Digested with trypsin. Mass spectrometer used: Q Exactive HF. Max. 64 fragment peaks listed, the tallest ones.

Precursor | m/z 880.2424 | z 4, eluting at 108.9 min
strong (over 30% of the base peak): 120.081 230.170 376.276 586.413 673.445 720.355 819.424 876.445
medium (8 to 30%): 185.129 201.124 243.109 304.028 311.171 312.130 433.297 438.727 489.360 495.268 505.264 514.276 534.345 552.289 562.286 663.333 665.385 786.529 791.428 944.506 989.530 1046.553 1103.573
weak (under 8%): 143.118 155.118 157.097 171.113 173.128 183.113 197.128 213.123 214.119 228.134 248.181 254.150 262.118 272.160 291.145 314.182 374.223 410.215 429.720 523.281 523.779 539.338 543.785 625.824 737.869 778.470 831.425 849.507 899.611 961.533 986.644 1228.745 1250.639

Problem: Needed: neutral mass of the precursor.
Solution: The value is 3516.940 Da, the product of (m/z − 1.00728) and 4.

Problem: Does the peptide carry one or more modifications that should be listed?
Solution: Yes. To be listed: a TMT 6/10/11-plex tag on the N-terminus and a TMT 6/10/11-plex tag on K34.

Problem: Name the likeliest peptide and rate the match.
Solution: [+229.1629]-GSMGTGVGLGGFGGAGVGGITAVTVNQSLLSPLK[+229.1629]
Probability correct: 99%
Close rivals: nothing close

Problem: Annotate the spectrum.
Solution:
y3	586.413
y1	376.276
y4	673.445
b8	876.445
whole tag	230.170
F immonium	120.081
b6	720.355
b7	819.424
y5	786.529
b9	989.530
b11	1103.573
y2	489.360
int NQ	243.109
b5	663.333
a7	791.428
b10	1046.553
int VT	201.124
b4	562.286
b3	505.264
int GIT-H2O	254.150
a9	961.533
y7	986.644
int GLG	228.134
int GIT	272.160
int VN	214.119
int GGF	262.118
y6	899.611
int VT-H2O	183.113
int GL-CO	143.118
b12	1250.639
int VT-CO	173.128
int GV	157.097
int GL	171.113
y9	1228.745
b2	374.223

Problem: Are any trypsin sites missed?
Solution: Zero.

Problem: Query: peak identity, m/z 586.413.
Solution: The peak at m/z 586.413 is the ion y3, which here means the last 3 residues (PLK), charge 1+.

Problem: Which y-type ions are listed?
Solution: y1, y2, y3, y4, y5, y6, y7 and y9.

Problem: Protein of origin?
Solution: Keratin, type II cytoskeletal 8 (Krt8, P11679), residues 50 to 83.